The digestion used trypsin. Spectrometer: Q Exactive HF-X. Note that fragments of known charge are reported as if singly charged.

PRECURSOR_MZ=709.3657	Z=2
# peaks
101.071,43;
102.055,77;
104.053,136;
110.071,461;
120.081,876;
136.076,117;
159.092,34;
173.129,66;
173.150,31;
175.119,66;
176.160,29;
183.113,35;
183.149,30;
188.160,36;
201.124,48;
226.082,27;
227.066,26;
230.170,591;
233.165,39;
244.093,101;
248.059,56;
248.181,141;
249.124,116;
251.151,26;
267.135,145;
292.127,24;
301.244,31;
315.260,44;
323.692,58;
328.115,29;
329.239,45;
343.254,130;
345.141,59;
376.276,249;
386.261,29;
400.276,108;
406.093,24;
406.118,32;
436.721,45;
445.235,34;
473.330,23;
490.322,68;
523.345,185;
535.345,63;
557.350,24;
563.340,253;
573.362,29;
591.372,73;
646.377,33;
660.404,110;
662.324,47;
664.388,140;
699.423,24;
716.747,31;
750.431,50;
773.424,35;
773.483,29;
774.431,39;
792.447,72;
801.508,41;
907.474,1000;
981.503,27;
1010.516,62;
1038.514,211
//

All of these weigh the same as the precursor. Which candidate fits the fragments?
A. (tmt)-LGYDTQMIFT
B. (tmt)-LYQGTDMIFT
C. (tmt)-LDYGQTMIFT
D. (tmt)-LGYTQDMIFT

D, that is, (tmt)-LGYTQDMIFT. The b and y ion matches total 6 for A, 5 for B, 4 for C and 8 for D.

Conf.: 0.99
Fragment ions: y2 +FT 267.135 | b1 +(tmt)-L 343.254 | b2 +G 400.276 | b3 +Y 563.340 | b4 +T 664.388 | b5 +Q 792.447 | b6 +D 907.474 | b7 +M 1038.514 | y1-18 102.055 | y2-18 249.124 | b4-18 646.377 | b5-18 774.431 | a1 315.260 | a3 535.345 | a7 1010.516 | internal QD 244.093 | internal TQD 345.141 | imm. Q 101.071 | imm. M 104.053 | imm. F 120.081 | imm. Y 136.076 | tag ion 230.170